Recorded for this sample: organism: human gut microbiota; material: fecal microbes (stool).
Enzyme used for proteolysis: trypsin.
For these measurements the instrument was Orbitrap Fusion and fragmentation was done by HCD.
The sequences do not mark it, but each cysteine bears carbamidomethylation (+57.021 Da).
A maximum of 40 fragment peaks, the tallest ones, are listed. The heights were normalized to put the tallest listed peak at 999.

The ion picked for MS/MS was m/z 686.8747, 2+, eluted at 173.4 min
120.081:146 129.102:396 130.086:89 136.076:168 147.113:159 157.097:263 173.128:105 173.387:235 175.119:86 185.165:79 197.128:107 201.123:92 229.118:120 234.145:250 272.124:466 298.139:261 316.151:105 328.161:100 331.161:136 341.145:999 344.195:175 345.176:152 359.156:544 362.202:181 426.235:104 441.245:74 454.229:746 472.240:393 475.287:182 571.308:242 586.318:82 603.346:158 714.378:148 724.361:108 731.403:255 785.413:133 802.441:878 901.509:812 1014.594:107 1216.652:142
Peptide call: (carb)-LDSLVAQQLQSK
Certainty: fairly high
Modified residues: carbamylation on the N-terminus; Calculated monoisotopic mass: 1371.7358 Da; Intensity explained: 88%; Measured neutral mass: 1371.735 Da
Interpreted peaks:
- 147.113: y1
- 234.145: y2
- 362.202: y3
- 475.287: y4
- 603.346: y5
- 731.403: y6
- 802.441: y7
- 901.509: y8
- 1014.594: y9
- 1216.652: y11
- 157.097: b1
- 272.124: b2
- 359.156: b3
- 472.240: b4
- 571.308: b5
- 130.086: y1-NH3
- 344.195: y3-H2O
- 345.176: y3-NH3
- 586.318: y5-NH3
- 714.378: y6-NH3
- 785.413: y7-NH3
- 341.145: b3-H2O
- 454.229: b4-H2O
- 129.102: a1
- 331.161: a3
- 173.128: internal-SL-CO
- 201.123: internal-SL
- 298.139: internal-DSL-H2O
- 316.151: internal-DSL
- 328.161: internal-AQQ
- 441.245: internal-AQQL